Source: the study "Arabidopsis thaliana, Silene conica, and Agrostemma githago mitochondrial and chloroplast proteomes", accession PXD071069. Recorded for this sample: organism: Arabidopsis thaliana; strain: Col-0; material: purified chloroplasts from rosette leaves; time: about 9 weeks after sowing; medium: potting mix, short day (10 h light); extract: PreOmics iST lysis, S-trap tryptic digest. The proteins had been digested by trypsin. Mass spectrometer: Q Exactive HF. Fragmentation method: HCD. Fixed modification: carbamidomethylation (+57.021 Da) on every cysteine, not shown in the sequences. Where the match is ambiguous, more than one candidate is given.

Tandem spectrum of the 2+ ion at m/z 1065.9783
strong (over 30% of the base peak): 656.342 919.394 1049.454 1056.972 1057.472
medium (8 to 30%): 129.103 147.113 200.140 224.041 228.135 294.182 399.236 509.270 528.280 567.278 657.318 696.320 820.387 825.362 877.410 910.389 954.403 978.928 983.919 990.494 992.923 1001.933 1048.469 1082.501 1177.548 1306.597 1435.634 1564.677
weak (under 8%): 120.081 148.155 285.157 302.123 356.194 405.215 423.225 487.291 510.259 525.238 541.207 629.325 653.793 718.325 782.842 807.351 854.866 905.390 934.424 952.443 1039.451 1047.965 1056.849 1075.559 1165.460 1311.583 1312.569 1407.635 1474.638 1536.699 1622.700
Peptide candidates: {"RIEEEYGGDKEEEGSEFK": "99%"}
Mods: none | Mass error: +1.5 ppm | Intensity explained: 75% | Backbone bonds with an ion: 15 of 17 | Measured neutral mass: 2129.942 Da | Residues the ladder does not order: R1-E3
Fragment assignments:
| m/z | ion |
|---|---|
| 147.11 | y1 |
| 294.18 | y2 |
| 423.23 | y3 |
| 510.26 | y4 |
| 567.28 | y5 |
| 696.32 | y6 |
| 825.36 | y7 |
| 954.40 | y8 |
| 1082.50 | y9 |
| 1311.58 | y12 |
| 1474.64 | y13 |
| 399.24 | b3 |
| 528.28 | b4 |
| 657.32 | b5 |
| 820.39 | b6 |
| 877.41 | b7 |
| 934.42 | b8 |
| 1049.45 | b9 |
| 525.24 | b9²⁺ |
| 1177.55 | b10 |
| 1306.60 | b11 |
| 653.79 | b11²⁺ |
| 1435.63 | b12 |
| 718.33 | b12²⁺ |
| 1564.68 | b13 |
| 782.84 | b13²⁺ |
| 854.87 | b15²⁺ |
| 919.39 | b16²⁺ |
| 992.92 | b17²⁺ |
| 129.10 | y1-H2O |
| 405.22 | y3-H2O |
| 807.35 | y7-H2O |
| 978.93 | y17-H2O²⁺ |
| 910.39 | b16-H2O²⁺ |
| 983.92 | b17-H2O²⁺ |
| 629.33 | a5 |
| 1407.64 | a12 |
| 1056.97 | precursor-H2O²⁺ |
| 1057.47 | precursor-NH3²⁺ |
| 120.08 | immonium F |